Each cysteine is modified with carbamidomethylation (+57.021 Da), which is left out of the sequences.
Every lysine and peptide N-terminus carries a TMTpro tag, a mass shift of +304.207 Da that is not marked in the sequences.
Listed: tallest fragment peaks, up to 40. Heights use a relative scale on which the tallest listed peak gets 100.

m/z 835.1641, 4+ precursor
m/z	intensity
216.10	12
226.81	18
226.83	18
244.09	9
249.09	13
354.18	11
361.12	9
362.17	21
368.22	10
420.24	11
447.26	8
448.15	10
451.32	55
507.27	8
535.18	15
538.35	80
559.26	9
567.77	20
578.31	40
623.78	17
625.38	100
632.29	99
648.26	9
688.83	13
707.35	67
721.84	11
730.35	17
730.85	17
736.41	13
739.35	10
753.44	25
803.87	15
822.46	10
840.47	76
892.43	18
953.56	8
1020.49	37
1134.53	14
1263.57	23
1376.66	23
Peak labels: 451.32 y1 +K; 538.35 y2 +S; 625.38 y3 +S; 753.44 y4 +Q; 840.47 y5 +S; 953.56 y6 +I; 420.24 b1 +D; 507.27 b2 +S; 578.31 b3 +A; 707.35 b4 +E; 892.43 b6 +QG; 1020.49 b7 +Q; 1134.53 b8 +N; 1263.57 b9 +E; 1376.66 b10 +I; 736.41 y4-NH3; 368.22 y4-H2O^2+; 822.46 y5-H2O; 216.10 internal SQ; 244.09 internal NE
Proposed peptides:
* DSAEQGQNEITMLISSM(ox)NDISQSSK, tentative
* DSAEQGQNEITM(ox)LISSMNDISQSSK, tentative
Observed mass: 3336.627 Da

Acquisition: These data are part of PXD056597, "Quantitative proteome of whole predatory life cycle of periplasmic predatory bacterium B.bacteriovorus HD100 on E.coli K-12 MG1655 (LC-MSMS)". Organism: Bdellovibrio bacteriovorus HD100. Protease used: trypsin. Measurements were performed with Orbitrap Fusion Lumos as the instrument.